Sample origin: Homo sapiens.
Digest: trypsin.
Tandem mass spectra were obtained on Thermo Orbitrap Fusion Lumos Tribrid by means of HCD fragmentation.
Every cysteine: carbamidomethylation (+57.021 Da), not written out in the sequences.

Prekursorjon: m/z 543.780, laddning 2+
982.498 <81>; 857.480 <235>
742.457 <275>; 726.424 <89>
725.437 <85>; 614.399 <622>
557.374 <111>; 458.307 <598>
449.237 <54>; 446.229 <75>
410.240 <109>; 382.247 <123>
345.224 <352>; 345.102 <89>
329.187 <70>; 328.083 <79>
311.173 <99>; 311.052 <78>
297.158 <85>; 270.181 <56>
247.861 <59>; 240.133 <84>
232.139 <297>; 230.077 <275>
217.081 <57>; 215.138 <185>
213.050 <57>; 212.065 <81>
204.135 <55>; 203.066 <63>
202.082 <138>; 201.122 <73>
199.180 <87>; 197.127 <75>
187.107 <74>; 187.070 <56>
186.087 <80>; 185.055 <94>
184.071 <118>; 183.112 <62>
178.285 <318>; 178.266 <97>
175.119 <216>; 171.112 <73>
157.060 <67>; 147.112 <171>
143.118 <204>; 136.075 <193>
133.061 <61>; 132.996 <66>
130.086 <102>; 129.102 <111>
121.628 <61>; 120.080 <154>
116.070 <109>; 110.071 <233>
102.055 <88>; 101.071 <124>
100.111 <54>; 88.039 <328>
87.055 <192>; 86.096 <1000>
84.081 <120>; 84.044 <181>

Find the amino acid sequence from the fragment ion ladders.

Precursor m/z = 543.780, charge = 2+, neutral mass = 1085.545 Da.

y ions: C-terminus first, starting mass water plus a proton (19.018):
y1 175.119: +156.101 = R
y2 232.139: +57.020 = G
y3 345.224: +113.085 = L/I
y4 458.307: +113.083 = L/I
y5 557.374: +99.067 = V
y6 614.399: +57.025 = G
y7 742.457: +128.058 = Q
y8 857.480: +115.023 = D
Delta mass, final y ion to intact peptide (MH+): 229.07 = tentatively D + N, order unknown

With a proton (1.007) as the starting point, the b ladder from the N-terminus reads:
b2 230.077: +229.070 = tentatively D + N, order unknown
b3 345.102: +115.025 = D

Together the steps give (229.070 Da)DQGVLLGR, with each open stretch written as its mass. Read L as L or I.

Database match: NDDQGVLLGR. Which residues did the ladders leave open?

229.070: ND, 229.070 by calculation
The peptide's calculated mass is 1085.547 Da.

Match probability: 99%
Annotated peaks:
immonium Q-NH3: 84.044
immonium L/I: 86.096
a1: 87.055
immonium D: 88.039
immonium Q: 101.071
LG-CO internal: 143.118
LG internal: 171.112
y1: 175.119
QG internal: 186.087
a2: 202.082
b2-H2O: 212.065
b2-NH3: 213.050
b2: 230.077
y2: 232.139
GVL internal: 270.181
b3: 345.102
y3: 345.224
y4: 458.307
y5: 557.374
y6: 614.399
y7-NH3: 725.437
y7: 742.457
y8: 857.480